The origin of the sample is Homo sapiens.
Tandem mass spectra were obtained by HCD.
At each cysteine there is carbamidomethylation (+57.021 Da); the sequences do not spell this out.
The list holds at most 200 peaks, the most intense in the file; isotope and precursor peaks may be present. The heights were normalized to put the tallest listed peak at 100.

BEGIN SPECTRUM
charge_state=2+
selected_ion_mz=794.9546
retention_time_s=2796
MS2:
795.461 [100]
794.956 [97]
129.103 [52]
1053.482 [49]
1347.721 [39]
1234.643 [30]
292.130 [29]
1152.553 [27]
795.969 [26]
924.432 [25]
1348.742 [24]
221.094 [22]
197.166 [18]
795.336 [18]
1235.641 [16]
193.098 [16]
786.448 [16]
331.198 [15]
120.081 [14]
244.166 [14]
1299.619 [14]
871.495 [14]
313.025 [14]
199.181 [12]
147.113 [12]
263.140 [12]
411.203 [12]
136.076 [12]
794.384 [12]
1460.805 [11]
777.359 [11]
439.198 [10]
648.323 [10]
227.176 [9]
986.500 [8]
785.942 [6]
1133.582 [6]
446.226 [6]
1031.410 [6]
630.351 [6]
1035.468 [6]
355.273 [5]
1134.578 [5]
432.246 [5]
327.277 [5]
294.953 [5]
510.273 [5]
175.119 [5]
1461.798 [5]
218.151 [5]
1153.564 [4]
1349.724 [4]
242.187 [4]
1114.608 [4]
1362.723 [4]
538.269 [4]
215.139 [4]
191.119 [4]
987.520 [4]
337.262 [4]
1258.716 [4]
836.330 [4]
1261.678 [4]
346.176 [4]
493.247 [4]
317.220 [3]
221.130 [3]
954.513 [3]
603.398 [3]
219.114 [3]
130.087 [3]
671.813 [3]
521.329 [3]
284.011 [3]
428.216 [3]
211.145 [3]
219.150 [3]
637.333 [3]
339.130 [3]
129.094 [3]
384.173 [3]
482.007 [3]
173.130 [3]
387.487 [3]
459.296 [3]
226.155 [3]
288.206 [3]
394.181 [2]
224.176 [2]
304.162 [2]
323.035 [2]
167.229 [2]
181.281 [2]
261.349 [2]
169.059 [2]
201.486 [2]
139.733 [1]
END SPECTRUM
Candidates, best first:
1. KILTFDQLALDSPK	0.99
Protein match: Large ribosomal subunit protein eL18 (RPL18, Q07020); Residues: 119-132; Organism: Homo sapiens; Residues whose order the peaks leave open: Q7-L8, A9-L10
Matched peaks: y1 +K at 147.113; y2 +P at 244.166; y3 +S at 331.198; y4 +D at 446.226; y6 +AL at 630.351; y8 +QL at 871.495; y9 +D at 986.500; y10 +F at 1133.582; y11 +T at 1234.643; y12 +L at 1347.721; y13 +I at 1460.805; b2 +KI at 242.187; b3 +L at 355.273; b5 +TF at 603.398; b11 at 1258.716; y1-H2O at 129.103; y1-NH3 at 130.087; y2-H2O at 226.155; y4-H2O at 428.216; b2-H2O at 224.176; b3-H2O at 337.262; a3 at 327.277; precursor-H2O^2+ at 785.942; precursor-NH3^2+ at 786.448; precursor^2+ at 794.956; imm. F at 120.081; precursor^2+ isotope at 795.461; precursor^2+ 2nd isotope at 795.969; y10 isotope at 1134.578; y11 isotope at 1235.641; y13 isotope at 1461.798
Probably mixed in: GYAFVEFESEDVAK/2 at m/z 795.87, with y2 at 218.151; b2 at 221.094; b3 at 292.130; y3 at 317.220; y4 at 432.246; b4 at 439.198; b5 at 538.269; y6 at 648.323; y8 at 924.432; y9 at 1053.482; y10 at 1152.553; y11 at 1299.619